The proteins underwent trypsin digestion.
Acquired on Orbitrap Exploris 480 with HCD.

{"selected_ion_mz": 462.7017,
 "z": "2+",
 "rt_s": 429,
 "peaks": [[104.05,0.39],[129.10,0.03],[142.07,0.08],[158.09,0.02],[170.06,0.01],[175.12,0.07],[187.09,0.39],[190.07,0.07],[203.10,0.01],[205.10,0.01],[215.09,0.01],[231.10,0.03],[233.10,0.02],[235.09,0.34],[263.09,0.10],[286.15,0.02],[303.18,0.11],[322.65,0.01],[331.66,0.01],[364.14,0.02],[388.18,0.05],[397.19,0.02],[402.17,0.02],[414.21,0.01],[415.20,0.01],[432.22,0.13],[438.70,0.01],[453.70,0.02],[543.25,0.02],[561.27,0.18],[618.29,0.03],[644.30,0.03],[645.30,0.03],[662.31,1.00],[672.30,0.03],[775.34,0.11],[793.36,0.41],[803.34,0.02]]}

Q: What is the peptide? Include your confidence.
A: MMTEEQR
Posterior probability: 99%

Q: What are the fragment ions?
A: 175.12 (y1+) | 303.18 (y2+) | 432.22 (y3+) | 561.27 (y4+) | 662.31 (y5+) | 331.66 (y5++) | 793.36 (y6+) | 263.09 (b2+) | 364.14 (b3+) | 158.09 (y1-NH3+) | 286.15 (y2-NH3+) | 414.21 (y3-H2O+) | 415.20 (y3-NH3+) | 543.25 (y4-H2O+) | 644.30 (y5-H2O+) | 322.65 (y5-H2O++) | 775.34 (y6-H2O+) | 388.18 (y6-H2O++) | 235.09 (a2+) | 453.70 (prec-H2O++) | 203.10 (int. TE-CO) | 205.10 (int. MT-CO) | 215.09 (int. MT-H2O) | 231.10 (int. TE) | 233.10 (int. MT) | 104.05 (imm. M)

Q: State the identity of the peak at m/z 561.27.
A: m/z 561.27 corresponds to y4+, i.e. the last 4 residues (EEQR), charge 1+.

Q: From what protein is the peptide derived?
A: Uncharacterized protein (C3Y92_18505, A0A4P6HPB3, Solidesulfovibrio carbinolicus), residues 1 to 7.

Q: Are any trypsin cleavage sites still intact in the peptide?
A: Missed cleavages: none.